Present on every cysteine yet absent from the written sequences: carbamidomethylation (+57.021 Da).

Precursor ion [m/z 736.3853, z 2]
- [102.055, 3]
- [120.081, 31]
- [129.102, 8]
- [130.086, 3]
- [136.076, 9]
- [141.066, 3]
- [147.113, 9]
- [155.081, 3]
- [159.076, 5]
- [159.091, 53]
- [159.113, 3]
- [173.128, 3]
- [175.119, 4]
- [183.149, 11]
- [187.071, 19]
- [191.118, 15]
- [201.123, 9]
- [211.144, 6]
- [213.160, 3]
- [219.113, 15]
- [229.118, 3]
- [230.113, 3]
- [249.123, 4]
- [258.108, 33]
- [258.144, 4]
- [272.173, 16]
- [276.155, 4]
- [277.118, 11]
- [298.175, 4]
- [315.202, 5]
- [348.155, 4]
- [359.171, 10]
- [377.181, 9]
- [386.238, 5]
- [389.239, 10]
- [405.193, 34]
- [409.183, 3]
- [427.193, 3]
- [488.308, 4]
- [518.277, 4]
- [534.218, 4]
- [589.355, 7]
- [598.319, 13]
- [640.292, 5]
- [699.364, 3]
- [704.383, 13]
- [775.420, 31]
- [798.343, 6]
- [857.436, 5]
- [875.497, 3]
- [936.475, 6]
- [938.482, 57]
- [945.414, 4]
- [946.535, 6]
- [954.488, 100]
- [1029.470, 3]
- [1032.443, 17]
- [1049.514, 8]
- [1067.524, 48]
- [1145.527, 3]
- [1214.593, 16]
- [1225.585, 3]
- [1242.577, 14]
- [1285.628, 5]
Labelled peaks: immonium F at 120.081, y_1-H2O at 129.102, y_1-NH3 at 130.086, int SA-H2O at 141.066, y_1 at 147.113, int SA at 159.076, immonium W at 159.091, int LP-CO at 183.149, int DA at 187.071, a_2 at 191.118, y_2-NH3 at 201.123, int LP at 211.144, b_2 at 219.113, y_3-NH3 at 298.175, y_3 at 315.202, y_4 at 386.238, b_3 at 405.193, b_4 at 518.277, y_6 at 598.319, y_7 at 699.364, y_9 at 857.436, y_10-H2O at 936.475, y_10 at 954.488
Interpretation: AFWLPSATPDAPAK
Confidence: confident
PTMs: none
Elemental formula: C70H102N16O19
Monoisotopic mass: 1470.7507 Da
Precursor mass error: +3.6 ppm
Matched intensity: 48%
Neutral mass: 1470.756 Da

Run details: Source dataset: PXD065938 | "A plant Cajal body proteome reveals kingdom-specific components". Biological source: Nicotiana benthamiana. Recorded for this sample: material: leaf nuclear fractions and isolated Cajal bodies; extract: fluorescence-activated sorted nuclei and particles, crosslink reversed; method: label-free, Orbitrap Exploris 480, top20 HCD; pooled peak list. Cleavage enzyme: trypsin. Processing: isotope clusters collapsed and converted to charge 1; other peaks left as measured.